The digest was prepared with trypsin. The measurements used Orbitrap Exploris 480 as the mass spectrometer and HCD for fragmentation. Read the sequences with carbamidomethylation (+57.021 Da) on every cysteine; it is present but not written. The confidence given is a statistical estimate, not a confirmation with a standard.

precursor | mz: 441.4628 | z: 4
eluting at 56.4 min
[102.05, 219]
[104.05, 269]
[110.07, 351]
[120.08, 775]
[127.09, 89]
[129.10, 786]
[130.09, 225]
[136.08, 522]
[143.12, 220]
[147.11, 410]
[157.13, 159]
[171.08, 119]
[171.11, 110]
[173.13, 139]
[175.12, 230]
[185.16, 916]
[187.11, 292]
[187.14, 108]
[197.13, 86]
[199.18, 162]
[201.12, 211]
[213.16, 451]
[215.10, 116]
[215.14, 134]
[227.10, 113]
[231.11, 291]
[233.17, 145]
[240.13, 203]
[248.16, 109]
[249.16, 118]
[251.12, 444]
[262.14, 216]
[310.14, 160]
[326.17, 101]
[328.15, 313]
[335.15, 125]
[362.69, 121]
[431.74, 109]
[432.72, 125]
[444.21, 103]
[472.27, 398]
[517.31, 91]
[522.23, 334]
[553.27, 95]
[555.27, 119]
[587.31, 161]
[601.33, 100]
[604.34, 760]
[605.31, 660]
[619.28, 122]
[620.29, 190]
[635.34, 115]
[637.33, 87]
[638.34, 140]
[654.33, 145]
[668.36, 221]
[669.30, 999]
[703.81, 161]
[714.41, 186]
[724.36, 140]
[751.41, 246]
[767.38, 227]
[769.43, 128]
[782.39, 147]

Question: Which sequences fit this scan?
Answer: VEKADDFAYHDPIDK [99%]

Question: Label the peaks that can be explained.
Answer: [(102.05, "imm. E"), (110.07, "imm. H"), (120.08, "imm. F"), (129.10, "y1-H2O"), (130.09, "y1-NH3"), (136.08, "imm. Y"), (147.11, "y1"), (201.12, "a2"), (262.14, "y2"), (326.17, "internal DPI"), (362.69, "y6^2"), (444.21, "y7^2"), (472.27, "y4"), (553.27, "y9^2"), (703.81, "y12^2"), (724.36, "y6")]

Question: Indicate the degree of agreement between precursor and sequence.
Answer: The expected m/z is 441.4625, making the error +0.6 ppm.

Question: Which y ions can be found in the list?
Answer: y1, y2, y4, y6, y7, y9 and y12.

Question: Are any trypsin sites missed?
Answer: 1, namely after K3.